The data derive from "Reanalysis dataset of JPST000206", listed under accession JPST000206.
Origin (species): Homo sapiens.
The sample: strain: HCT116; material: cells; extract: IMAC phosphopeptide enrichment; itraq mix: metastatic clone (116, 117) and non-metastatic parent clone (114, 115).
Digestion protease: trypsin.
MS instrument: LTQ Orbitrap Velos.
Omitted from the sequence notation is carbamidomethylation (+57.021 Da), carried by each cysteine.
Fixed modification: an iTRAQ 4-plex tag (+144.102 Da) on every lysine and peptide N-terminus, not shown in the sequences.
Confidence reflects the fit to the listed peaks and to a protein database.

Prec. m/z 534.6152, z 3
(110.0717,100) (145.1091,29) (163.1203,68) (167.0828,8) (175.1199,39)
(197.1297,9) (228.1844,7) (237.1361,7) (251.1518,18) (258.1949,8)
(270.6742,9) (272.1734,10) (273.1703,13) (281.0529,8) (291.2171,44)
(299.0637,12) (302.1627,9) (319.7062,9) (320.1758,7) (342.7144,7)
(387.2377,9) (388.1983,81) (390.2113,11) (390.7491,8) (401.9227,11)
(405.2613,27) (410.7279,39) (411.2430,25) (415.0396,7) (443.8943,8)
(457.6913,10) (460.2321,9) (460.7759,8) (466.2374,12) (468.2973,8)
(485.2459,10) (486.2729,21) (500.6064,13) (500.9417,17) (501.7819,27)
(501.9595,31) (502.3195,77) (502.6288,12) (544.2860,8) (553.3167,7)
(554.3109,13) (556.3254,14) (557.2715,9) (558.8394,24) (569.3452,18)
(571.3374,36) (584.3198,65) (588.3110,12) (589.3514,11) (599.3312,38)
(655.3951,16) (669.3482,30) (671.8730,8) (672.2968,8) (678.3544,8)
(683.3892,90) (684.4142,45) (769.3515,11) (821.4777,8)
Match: QDPVVHLS(ph)PNK
Confidence: 99%
Molecular formula: C62[13C]6H113N18[15N]2O22P | Mass error: +1.2 ppm | Share of listed intensity explained: 63% | From protein: Signal-induced proliferation-associated 1-like protein 1 (SIPA1L1, O43166) | Species: Homo sapiens | Measured neutral mass: 1600.824 Da | Order taken from the database: L7-S8
Interpreted peaks: 291.2171 is y1 | 405.2613 is y2 | 502.3195 is y3 | 460.2321 is y6^2 | 443.8943 is y10^3 | 273.1703 is b1 | 388.1983 is b2 | 485.2459 is b3 | 584.3198 is b4 | 683.3892 is b5 | 410.7279 is b6^2 | 571.3374 is y4-H3PO4 | 684.4142 is y5-H3PO4 | 342.7144 is y5-H3PO4^2 | 821.4777 is y6-H3PO4 | 411.2430 is y6-H3PO4^2 | 460.7759 is y7-H3PO4^2 | 558.8394 is y9-H3PO4^2 | 501.7819 is b8-H3PO4^2 | 556.3254 is a4 | 655.3951 is a5 | 501.9595 is precursor-H3PO4^3 | 197.1297 is internal-PV | 237.1361 is internal-VH | 251.1518 is internal-HL | 110.0717 is immonium H | 145.1091 is whole tag